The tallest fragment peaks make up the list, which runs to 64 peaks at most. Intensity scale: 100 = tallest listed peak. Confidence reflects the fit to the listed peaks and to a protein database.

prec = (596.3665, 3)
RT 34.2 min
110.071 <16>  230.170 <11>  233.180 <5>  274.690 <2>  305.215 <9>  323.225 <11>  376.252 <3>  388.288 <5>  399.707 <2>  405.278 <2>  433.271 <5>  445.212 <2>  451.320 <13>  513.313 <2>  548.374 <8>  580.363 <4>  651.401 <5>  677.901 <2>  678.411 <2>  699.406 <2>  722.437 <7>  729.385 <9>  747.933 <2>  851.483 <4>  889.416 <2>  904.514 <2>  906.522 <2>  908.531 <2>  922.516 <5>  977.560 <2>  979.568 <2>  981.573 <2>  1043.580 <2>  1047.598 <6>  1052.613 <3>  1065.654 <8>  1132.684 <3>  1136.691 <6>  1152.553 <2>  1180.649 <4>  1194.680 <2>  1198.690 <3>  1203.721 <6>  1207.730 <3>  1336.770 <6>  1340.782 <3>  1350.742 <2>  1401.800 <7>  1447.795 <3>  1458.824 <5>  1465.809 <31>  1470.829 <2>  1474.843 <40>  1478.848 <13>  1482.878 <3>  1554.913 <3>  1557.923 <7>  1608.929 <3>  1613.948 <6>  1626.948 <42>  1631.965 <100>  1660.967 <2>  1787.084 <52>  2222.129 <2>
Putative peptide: [+304.2071]-QK[+304.2071]AEAAEK[+304.2071] (0.90)
Mods: a TMTpro tag on the N-terminus, a TMTpro tag on K2 and a TMTpro tag on K8; Precursor error: +0.4 ppm; Explained intensity: 24%; Backbone bonds with an ion: 7 of 7; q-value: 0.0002; From protein: Capping protein inhibiting regulator of actin dynamics (Cracd, A0ABK0LCY4); Residues whose order the peaks leave open: none
Peak identities: y1 +K[+304.2071] (451.320), y2 +E (580.363), y3 +A (651.401), y4 +A (722.437), y5 +E (851.483), y6 +A (922.516), b1 +[+304.2071]-Q (433.271), b4 +K[+304.2071]AE (1065.654), b5 +A (1136.691), b6 +A (1207.730), b7 +E (1336.770), y6-H2O (904.514), a1 (405.278), precursor (1787.084), cleaved tag (305.215)

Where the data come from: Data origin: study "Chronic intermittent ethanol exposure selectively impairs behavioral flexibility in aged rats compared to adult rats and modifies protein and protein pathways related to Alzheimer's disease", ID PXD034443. The biological material was derived from Rattus norvegicus. Sample conditions: material: hippocampus; time: young adult (8 weeks old at start); tmt mix: ethanol gavage and water gavage rats; fraction: 5. Digestion was done with trypsin. Run on Q Exactive HF.